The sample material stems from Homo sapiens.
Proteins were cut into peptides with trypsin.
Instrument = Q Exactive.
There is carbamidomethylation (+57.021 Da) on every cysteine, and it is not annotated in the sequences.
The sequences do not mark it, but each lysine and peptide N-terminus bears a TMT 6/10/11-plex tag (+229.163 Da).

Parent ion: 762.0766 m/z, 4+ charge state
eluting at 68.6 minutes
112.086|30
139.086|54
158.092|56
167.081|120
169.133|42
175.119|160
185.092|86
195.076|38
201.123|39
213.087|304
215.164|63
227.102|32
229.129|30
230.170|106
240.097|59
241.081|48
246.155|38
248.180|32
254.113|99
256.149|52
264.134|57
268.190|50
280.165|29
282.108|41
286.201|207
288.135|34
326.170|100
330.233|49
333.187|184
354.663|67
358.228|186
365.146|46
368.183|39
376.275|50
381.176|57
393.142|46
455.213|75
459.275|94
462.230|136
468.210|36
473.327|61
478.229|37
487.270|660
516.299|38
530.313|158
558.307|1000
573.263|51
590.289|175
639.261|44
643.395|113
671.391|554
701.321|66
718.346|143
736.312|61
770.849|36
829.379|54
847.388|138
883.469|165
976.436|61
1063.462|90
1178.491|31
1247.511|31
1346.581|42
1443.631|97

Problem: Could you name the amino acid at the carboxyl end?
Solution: R = arginine.

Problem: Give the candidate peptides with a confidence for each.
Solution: QEAIPDLEDS(ph)PPVS(ph)DSEEQQESAR
Match confidence: 99%

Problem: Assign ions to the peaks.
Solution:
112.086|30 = imm(R-NH3)
139.086|54 = none
158.092|56 = y1-NH3
167.081|120 = none
169.133|42 = none
175.119|160 = y1
185.092|86 = PD-CO internal
195.076|38 = none
201.123|39 = none
213.087|304 = PD internal
215.164|63 = none
227.102|32 = none
229.129|30 = y2-NH3
230.170|106 = tag ion
240.097|59 = none
241.081|48 = none
246.155|38 = y2
248.180|32 = none
254.113|99 = none
256.149|52 = none
264.134|57 = none
268.190|50 = none
280.165|29 = none
282.108|41 = none
286.201|207 = none
288.135|34 = none
326.170|100 = IPD internal
330.233|49 = a1
333.187|184 = y3
354.663|67 = none
358.228|186 = b1
365.146|46 = none
368.183|39 = none
376.275|50 = none
381.176|57 = none
393.142|46 = none
455.213|75 = PDLE internal
459.275|94 = a2
462.230|136 = y4
468.210|36 = none
473.327|61 = none
478.229|37 = none
487.270|660 = b2
516.299|38 = none
530.313|158 = a3
558.307|1000 = b3
573.263|51 = y5-NH3
590.289|175 = y5
639.261|44 = none
643.395|113 = a4
671.391|554 = b4
701.321|66 = y6-NH3
718.346|143 = y6
736.312|61 = none
770.849|36 = y14-H3PO4^2
829.379|54 = y7-H2O
847.388|138 = y7
883.469|165 = b6
976.436|61 = y8
1063.462|90 = y9
1178.491|31 = y10
1247.511|31 = y11-H3PO4
1346.581|42 = y12-H3PO4
1443.631|97 = y13-H3PO4

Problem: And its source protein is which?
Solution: Death-inducer obliterator 1 (DIDO1, Q9BTC0), residues 796 to 819.

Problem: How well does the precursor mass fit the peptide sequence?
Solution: The calculated m/z comes out at 762.0758, for an error of +1.1 ppm.

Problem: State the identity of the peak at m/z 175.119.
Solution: At m/z 175.119: y1, corresponding to the last residue (R), charge 1+.